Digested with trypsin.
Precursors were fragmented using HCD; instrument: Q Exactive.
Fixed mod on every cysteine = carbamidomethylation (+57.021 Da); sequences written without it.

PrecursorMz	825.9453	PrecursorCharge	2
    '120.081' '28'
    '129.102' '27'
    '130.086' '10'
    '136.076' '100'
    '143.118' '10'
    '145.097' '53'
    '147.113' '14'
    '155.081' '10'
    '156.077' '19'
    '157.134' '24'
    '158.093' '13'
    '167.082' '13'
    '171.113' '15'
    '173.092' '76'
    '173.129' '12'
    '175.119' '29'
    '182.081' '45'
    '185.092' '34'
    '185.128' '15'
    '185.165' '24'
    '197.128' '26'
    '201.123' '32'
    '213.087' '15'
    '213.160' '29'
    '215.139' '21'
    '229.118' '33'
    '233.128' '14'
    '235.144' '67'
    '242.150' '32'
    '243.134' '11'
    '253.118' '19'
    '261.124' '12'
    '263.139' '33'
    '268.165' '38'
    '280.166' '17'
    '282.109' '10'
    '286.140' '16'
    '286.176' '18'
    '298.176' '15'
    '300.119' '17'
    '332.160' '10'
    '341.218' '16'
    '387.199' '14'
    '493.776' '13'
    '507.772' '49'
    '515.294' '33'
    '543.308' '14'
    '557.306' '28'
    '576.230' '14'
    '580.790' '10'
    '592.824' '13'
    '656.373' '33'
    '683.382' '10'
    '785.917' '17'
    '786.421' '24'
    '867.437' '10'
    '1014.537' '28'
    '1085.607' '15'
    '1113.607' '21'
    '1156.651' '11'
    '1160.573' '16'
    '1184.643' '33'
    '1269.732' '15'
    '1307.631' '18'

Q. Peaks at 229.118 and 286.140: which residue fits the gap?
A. The residue matching the gap of 57.022 is glycine (G), residue mass 57.021.

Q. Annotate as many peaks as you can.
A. 182.081 y1 +Y, 253.118 y2 +A, 229.118 b2 +VE, 286.140 b3 +G, 683.382 b6 +LQR, 1014.537 b9 +PYA, 507.772 b9²⁺, 1113.607 b10 +V, 557.306 b10²⁺, 1184.643 b11 +A, 592.824 b11²⁺, 201.123 a2, 1085.607 a10, 1156.651 a11, 242.150 int AVA, 268.165 int AIT-H2O, 286.176 int AIT, 332.160 int PYA, 136.076 imm Y

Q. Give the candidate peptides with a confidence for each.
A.
1. VEGLQRPYAVAITAY (confidence 99%)

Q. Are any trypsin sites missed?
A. The peptide contains none.

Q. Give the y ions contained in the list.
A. y1 and y2.

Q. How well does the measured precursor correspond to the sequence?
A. The theoretical m/z is 825.9461, which gives an error of -1.0 ppm.

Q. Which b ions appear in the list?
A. b2, b3, b6, b9, b10 and b11.